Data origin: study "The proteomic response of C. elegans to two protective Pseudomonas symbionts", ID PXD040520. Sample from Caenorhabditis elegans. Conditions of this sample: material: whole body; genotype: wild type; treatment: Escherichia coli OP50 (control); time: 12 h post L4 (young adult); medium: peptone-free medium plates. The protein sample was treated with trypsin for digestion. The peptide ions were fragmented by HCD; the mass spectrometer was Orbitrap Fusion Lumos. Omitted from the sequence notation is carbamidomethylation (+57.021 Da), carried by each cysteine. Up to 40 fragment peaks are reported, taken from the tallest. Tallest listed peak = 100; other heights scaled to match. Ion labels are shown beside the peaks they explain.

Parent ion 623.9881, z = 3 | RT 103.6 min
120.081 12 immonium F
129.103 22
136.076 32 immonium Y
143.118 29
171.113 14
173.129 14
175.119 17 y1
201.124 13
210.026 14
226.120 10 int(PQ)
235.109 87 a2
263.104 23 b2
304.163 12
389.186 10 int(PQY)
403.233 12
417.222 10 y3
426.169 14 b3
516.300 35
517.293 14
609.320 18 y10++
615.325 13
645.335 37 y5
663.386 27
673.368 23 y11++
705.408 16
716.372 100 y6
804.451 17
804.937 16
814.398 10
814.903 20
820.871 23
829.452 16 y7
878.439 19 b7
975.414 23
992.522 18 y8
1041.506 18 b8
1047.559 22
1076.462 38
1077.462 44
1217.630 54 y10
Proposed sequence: DFYVKPQYIAEVNQR
Confidence: 99%
Elemental formula: C86H128N22O25
Precursor error: +0.2 ppm
Explained intensity: 54%
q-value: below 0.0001
Protein: Neprilysin (nep-22, Q22763)
Location: 236-250
Organism: Caenorhabditis elegans
Observed mass: 1868.942 Da
Stretches of unproven order: D1-F2, P6-Q7, E11-V12, N13-Q14